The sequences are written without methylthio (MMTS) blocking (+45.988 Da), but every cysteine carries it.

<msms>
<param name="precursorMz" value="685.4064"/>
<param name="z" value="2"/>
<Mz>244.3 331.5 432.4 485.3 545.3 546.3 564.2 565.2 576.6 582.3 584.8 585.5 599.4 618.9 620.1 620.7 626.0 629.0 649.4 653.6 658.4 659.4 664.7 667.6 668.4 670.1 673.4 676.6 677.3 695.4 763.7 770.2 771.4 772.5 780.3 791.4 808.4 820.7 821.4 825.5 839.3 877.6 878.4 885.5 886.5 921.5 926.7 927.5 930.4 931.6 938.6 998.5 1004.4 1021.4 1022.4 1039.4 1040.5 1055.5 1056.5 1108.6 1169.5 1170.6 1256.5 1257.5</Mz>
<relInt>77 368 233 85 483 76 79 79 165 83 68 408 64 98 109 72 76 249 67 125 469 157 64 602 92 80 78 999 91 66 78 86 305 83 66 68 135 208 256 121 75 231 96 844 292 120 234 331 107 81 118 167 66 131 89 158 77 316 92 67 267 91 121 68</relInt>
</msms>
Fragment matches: y2 +PK 244.3, y3 +S 331.5, y4 +T 432.4, y5 +L 545.3, y6 +L 658.4, y7 +L 771.4, y8 +N 885.5, y9 +L 998.5, y10 +G 1055.5, y11 +N 1169.5, y11^2+ 585.5, y12 +S 1256.5, y12^2+ 629.0, b5 485.3, b6 +N 599.4, b8 +LL 825.5, b9 +L 938.6, b10 +T 1039.4, b6-17 582.3, b7-17 695.4, b8-17 808.4, b9-17 921.5, b10-18 1021.4, b11-18 1108.6, parent-18^2+ 676.6, y5 13C 546.3, y6 13C 659.4, y7 13C 772.5, y8 13C 886.5, b10-18 13C 1022.4, b10 13C 1040.5, y10 13C 1056.5, y11 13C 1170.6, y12 13C 1257.5
Possible identities:
#1 ISNGLNLLLTSPK (0.99)
PTMs: none; Calculated monoisotopic mass: 1368.7977 Da; Mass error: +0.4 ppm; Species: Bemisia tabaci; Measured neutral mass: 1368.798 Da; Order not shown by the fragments: P12-K13

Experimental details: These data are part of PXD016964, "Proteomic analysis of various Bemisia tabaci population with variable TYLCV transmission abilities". In terms of species, the sample is from Bemisia tabaci. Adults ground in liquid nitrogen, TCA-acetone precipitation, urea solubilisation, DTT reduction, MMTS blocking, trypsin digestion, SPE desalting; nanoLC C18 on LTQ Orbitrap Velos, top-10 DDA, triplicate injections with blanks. The sample: material: whole adult insects; medium: cotton seedlings. The peptides come from proteins digested with trypsin. Data acquired on LTQ Orbitrap Velos. Fragments were measured at unit resolution, so match them within 0.5 m/z.